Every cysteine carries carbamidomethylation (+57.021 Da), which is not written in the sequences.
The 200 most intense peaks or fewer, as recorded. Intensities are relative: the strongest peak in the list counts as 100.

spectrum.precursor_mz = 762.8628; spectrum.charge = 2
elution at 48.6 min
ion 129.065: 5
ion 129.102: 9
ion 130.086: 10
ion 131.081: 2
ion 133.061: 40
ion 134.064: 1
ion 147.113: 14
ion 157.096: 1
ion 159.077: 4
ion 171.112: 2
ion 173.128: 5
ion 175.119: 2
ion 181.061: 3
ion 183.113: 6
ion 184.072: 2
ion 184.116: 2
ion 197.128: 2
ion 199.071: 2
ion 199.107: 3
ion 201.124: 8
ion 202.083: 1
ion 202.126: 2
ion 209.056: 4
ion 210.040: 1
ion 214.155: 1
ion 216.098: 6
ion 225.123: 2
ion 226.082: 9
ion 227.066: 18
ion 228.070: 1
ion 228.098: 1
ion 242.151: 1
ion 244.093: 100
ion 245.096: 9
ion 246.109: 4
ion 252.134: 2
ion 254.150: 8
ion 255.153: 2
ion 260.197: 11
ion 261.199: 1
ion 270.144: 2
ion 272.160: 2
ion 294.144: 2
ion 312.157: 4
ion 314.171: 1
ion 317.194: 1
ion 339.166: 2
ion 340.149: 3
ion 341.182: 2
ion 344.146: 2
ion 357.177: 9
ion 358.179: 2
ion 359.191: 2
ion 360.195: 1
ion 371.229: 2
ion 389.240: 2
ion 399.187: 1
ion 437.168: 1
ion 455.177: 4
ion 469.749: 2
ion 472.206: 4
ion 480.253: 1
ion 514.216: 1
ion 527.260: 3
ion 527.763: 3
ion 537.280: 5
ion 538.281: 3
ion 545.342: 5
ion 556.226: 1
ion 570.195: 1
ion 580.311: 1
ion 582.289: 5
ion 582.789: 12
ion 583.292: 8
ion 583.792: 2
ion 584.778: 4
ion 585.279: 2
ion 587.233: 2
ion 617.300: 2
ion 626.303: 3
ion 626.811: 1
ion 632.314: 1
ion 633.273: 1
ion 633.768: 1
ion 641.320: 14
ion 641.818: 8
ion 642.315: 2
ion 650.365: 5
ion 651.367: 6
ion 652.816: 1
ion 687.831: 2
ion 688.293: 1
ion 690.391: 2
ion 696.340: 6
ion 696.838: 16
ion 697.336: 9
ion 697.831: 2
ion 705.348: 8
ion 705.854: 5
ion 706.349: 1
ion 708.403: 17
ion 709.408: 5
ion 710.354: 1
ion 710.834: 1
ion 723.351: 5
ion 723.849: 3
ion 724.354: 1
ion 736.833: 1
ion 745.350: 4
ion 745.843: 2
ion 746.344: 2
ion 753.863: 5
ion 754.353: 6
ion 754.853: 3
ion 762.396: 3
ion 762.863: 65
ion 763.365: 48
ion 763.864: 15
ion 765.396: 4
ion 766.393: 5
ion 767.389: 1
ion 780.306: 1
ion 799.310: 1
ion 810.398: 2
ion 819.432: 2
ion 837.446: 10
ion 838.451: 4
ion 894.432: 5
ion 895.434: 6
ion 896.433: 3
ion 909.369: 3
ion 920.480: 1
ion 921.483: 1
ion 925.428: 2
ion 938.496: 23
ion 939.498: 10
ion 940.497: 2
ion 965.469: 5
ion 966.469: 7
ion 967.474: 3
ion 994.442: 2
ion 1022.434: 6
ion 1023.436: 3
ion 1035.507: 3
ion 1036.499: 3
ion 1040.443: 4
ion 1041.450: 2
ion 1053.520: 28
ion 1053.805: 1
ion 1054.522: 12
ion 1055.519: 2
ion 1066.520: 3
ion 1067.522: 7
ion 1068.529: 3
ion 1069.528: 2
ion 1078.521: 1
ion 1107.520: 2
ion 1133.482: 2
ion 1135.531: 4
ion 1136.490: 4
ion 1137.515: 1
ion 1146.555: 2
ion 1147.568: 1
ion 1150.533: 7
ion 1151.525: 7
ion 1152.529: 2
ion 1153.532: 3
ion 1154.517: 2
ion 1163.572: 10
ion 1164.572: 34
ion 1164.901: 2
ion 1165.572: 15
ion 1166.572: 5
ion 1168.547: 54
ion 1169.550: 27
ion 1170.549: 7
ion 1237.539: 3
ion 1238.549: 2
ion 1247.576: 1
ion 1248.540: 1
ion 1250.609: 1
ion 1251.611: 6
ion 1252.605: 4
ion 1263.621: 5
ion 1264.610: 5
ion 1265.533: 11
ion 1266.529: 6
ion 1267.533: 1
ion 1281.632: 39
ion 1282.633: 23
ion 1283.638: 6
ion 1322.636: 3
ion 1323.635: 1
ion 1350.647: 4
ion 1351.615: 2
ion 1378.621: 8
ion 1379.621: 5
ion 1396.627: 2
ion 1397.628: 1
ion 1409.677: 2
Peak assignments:
* 147.113 = y1+
* 260.197 = y2+
* 389.240 = y3+
* 545.342 = y4+
* 708.403 = y5+
* 837.446 = y6+
* 938.496 = y7+
* 469.749 = y7++
* 1053.520 = y8+
* 527.260 = y8++
* 1168.547 = y9+
* 584.778 = y9++
* 1281.632 = y10+
* 641.320 = y10++
* 705.348 = y11++
* 244.093 = b2+
* 357.177 = b3+
* 472.206 = b4+
* 587.233 = b5+
* 1136.490 = b9+
* 1265.533 = b10+
* 633.273 = b10++
* 1378.621 = b11+
* 129.102 = y1-H2O+
* 130.086 = y1-NH3+
* 371.229 = y3-H2O+
* 690.391 = y5-H2O+
* 819.432 = y6-H2O+
* 920.480 = y7-H2O+
* 1035.507 = y8-H2O+
* 1036.499 = y8-NH3+
* 1150.533 = y9-H2O+
* 1263.621 = y10-H2O+
* 1264.610 = y10-NH3+
* 632.314 = y10-H2O++
* 696.340 = y11-H2O++
* 696.838 = y11-NH3++
* 226.082 = b2-H2O+
* 227.066 = b2-NH3+
* 339.166 = b3-H2O+
* 340.149 = b3-NH3+
* 455.177 = b4-NH3+
* 799.310 = b7-H2O+
* 216.098 = a2+
* 1237.539 = a10+
* 753.863 = parent-H2O++
* 754.353 = parent-NH3++
* 762.863 = parent++
* 214.155 = internal-QL-CO
* 242.151 = internal-QL
* 344.146 = internal-LDD
* 228.070 = b2-NH3+ 13C
* 245.096 = b2+ 13C
* 261.199 = y2+ 13C
* 358.179 = b3+ 13C
* 527.763 = y8++ 13C
* 585.279 = y9++ 13C
* 641.818 = y10++ 13C
* 642.315 = y10++ 13C2
* 697.336 = y11-NH3++ 13C
* 705.854 = y11++ 13C
* 706.349 = y11++ 13C2
* 709.408 = y5+ 13C
* 754.853 = parent-NH3++ 13C
* 763.365 = parent++ 13C
* 763.864 = parent++ 13C2
* 838.451 = y6+ 13C
* 921.483 = y7-H2O+ 13C
* 939.498 = y7+ 13C
* 940.497 = y7+ 13C2
* 1054.522 = y8+ 13C
* 1055.519 = y8+ 13C2
* 1169.550 = y9+ 13C
* 1170.549 = y9+ 13C2
* 1238.549 = a10+ 13C
* 1266.529 = b10+ 13C
* 1267.533 = b10+ 13C2
* 1282.633 = y10+ 13C
* 1283.638 = y10+ 13C2
* 1379.621 = b11+ 13C
Proposed sequence: DQLDDTEYRELK
Reliability: very strong, 99%
Lower-ranked matches: none found
Chemical formula: C64H101N17O26 | Calculated mass: 1523.7104 Da | Share of listed intensity explained: 65% | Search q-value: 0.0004 | Source protein: Apolipoprotein A-I (LOC127362115, A0A8P4GDQ8) | Precursor neutral mass: 1523.711 Da | Cleavage: one end was not made by the enzyme | Residues the ladder does not order: none

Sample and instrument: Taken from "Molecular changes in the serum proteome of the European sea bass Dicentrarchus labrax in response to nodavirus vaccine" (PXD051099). The specimen is from Dicentrarchus labrax. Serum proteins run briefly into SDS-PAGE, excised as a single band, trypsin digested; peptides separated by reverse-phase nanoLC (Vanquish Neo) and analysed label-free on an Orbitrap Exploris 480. Sample conditions: material: blood serum. The digestion used trypsin. Spectra from Orbitrap Exploris 480.